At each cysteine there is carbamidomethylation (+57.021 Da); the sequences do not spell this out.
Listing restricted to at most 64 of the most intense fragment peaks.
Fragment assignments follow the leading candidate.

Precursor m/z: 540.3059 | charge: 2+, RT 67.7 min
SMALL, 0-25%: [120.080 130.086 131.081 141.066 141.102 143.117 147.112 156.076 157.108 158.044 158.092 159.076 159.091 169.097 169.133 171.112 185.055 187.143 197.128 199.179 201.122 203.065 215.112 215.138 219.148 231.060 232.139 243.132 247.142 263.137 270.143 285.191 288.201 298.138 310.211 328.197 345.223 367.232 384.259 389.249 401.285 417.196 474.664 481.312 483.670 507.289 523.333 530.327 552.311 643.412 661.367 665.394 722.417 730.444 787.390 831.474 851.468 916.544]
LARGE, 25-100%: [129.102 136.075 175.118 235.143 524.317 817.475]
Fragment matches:
y1	175.118
y2	288.201
y3	401.285
y4	530.327
y5	643.412
y6	730.444
y7	817.475
y8	916.544
b2	263.137
y1-H2O	157.108
y1-NH3	158.092
y3-NH3	384.259
a2	235.143
int SL	201.122
int LE-CO	215.138
int LE	243.132
int SSLE	417.196
imm Y	136.075
Possible peptides: {"YVSSLEILR": 0.99}
Formula: C49H82N12O15; Theoretical neutral mass: 1078.6023 Da; Precursor error: -4.6 ppm; Share of listed intensity explained: 54%; From protein: Titin (Ttn, A2ASS6); Protein positions: 4397-4405; Observed mass: 1078.597 Da

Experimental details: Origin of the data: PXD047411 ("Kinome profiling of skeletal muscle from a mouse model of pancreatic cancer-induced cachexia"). Species of origin: Mus musculus. Recorded for this sample: strain: C57BL/6J; material: quadriceps muscle; extract: multiplexed kinase inhibitor bead enrichment. Digestion: trypsin. The spectra come from Q Exactive HF, and fragmentation was by HCD.